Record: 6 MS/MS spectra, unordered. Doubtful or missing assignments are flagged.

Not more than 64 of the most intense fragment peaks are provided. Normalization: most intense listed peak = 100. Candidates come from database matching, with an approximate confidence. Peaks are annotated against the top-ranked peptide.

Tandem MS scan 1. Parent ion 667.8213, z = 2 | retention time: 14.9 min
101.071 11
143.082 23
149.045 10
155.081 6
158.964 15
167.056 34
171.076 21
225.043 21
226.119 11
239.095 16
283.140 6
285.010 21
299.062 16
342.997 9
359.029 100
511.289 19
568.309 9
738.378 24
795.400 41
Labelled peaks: 511.289 y5, 568.309 y6, 738.378 y8, 795.400 y9, 171.076 b2, 143.082 a2, 283.140 int GPQ, 101.071 immonium Q
Leading candidate: GP[Oxidation]SGPQGP[Oxidation]GGPP[Oxidation]GPK
Match confidence: 25%
Not ruled out: GPSGP[Oxidation]QGP[Oxidation]GGPP[Oxidation]GPK, 10%; something unlisted, 65%
Observed mass: 1333.628 Da

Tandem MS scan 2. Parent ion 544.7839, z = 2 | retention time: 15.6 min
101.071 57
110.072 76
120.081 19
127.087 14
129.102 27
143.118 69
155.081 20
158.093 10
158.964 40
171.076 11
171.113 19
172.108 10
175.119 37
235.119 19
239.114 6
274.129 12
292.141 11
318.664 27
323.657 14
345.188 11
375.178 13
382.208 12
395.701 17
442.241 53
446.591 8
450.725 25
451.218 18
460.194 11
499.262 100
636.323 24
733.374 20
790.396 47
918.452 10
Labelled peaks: 175.119 y1, 345.188 y3, 442.241 y4, 499.262 y5, 636.323 y6, 318.664 y6 2+, 733.374 y7, 790.396 y8, 395.701 y8 2+, 918.452 y9, 171.113 b2, 158.093 y1-NH3, 451.218 y9-NH3 2+, 143.118 a2, 127.087 int GP-CO, 155.081 int GP, 171.076 int P[Oxidation]G, 235.119 int PH, 292.141 int GPH, 101.071 immonium Q, 110.072 immonium H
Leading candidate: GLQGPHGPP[Oxidation]GR
Match confidence: 75%
Not ruled out: something unlisted, 25%
Observed mass: 1087.553 Da

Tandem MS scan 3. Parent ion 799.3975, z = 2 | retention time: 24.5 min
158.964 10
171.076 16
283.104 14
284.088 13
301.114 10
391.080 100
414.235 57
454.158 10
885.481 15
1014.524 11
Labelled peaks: 414.235 y4, 885.481 y9, 1014.524 y10, 301.114 b3, 283.104 b3-H2O, 284.088 b3-NH3, 454.158 b5-NH3, 171.076 int P[Oxidation]G
Leading candidate: QGDP[Oxidation]GIEGPIGFP[Oxidation]GPK
Match confidence: 35%
Not ruled out: something unlisted, 65%
Observed mass: 1596.780 Da

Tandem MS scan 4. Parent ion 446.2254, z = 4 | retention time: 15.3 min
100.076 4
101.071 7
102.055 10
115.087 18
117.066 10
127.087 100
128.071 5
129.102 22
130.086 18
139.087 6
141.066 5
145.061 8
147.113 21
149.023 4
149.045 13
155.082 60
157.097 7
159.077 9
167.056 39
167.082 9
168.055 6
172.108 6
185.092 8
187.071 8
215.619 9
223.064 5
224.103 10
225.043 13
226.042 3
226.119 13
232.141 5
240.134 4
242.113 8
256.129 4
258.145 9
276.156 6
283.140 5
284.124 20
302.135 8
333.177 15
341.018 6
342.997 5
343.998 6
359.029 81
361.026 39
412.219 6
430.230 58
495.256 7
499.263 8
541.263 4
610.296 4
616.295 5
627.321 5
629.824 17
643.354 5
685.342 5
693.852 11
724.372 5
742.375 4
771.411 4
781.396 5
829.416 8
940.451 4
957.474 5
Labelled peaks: no assignments
Leading candidate: unknown
Observed mass: 1780.872 Da

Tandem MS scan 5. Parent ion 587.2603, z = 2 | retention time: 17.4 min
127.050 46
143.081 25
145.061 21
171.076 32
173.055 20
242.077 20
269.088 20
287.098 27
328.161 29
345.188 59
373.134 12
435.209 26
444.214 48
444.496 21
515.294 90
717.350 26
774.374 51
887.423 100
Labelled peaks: 345.188 y3, 515.294 y5, 717.350 y7, 774.374 y8, 887.423 y9, 444.214 y9 2+, 173.055 b2, 287.098 b3, 328.161 y3-NH3, 435.209 y9-H2O 2+, 269.088 b3-H2O, 145.061 a2, 143.081 int P[Oxidation]G-CO, 171.076 int P[Oxidation]G, 373.134 int P[Oxidation]GSD
Leading candidate: DGNP[Oxidation]GSDGLP[Oxidation]GR
Match confidence: 75%
Not ruled out: something unlisted, 25%
Observed mass: 1172.506 Da

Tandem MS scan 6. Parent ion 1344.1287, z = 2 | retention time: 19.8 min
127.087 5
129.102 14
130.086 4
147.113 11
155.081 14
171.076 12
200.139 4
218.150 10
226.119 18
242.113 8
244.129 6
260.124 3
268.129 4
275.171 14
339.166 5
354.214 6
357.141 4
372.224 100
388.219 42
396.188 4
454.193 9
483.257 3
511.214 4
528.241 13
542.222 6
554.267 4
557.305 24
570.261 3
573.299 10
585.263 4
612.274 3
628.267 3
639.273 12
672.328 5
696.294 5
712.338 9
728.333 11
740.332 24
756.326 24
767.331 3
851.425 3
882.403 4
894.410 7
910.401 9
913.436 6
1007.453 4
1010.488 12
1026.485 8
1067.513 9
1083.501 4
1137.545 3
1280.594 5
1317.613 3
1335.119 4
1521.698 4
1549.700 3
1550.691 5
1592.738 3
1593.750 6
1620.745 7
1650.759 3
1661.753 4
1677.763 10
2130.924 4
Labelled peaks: 147.113 y1, 218.150 y2, 275.171 y3, 372.224 y4, 557.305 y6, 672.328 y7, 913.436 y10, 1010.488 y11, 1067.513 y12, 1137.545 y25 2+, 242.113 b3, 570.261 b6, 756.326 b8, 910.401 b10, 1007.453 b11, 1549.700 b17, 1620.745 b18, 1677.763 b19, 129.102 y1-H2O, 130.086 y1-NH3, 200.139 y2-H2O, 354.214 y4-H2O, 483.257 y5-NH3, 728.333 a8, 882.403 a10, 1521.698 a17, 1592.738 a18, 1335.119 prec-H2O 2+, 127.087 int PG-CO, 155.081 int PG, 171.076 int P[Oxidation]G, 226.119 int QP, 268.129 int GPP[Oxidation], 339.166 int P[Oxidation]GPA, 357.141 int AP[Oxidation]GD, 396.188 int P[Oxidation]GPAG, 454.193 int PP[Oxidation]GAD, 511.214 int PP[Oxidation]GADG, 542.222 int P[Oxidation]GADGQ, 628.267 int P[Oxidation]GDRGE, 1550.691 b17 M+1, 1593.750 a18 M+1
Leading candidate: GAP[Oxidation]GDRGEPGPP[Oxidation]GPAGFAGPP[Oxidation]GADGQPGAK
Match confidence: 60%
Not ruled out: GAPGDRGEP[Oxidation]GPP[Oxidation]GPAGFAGPP[Oxidation]GADGQPGAK, 5%; something unlisted, 35%
Observed mass: 2686.243 Da

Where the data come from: Organism: Homo sapiens. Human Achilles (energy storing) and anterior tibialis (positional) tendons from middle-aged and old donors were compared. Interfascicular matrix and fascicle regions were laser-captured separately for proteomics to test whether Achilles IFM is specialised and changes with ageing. The protease used was trypsin. Mass spectrometer used: Q Exactive.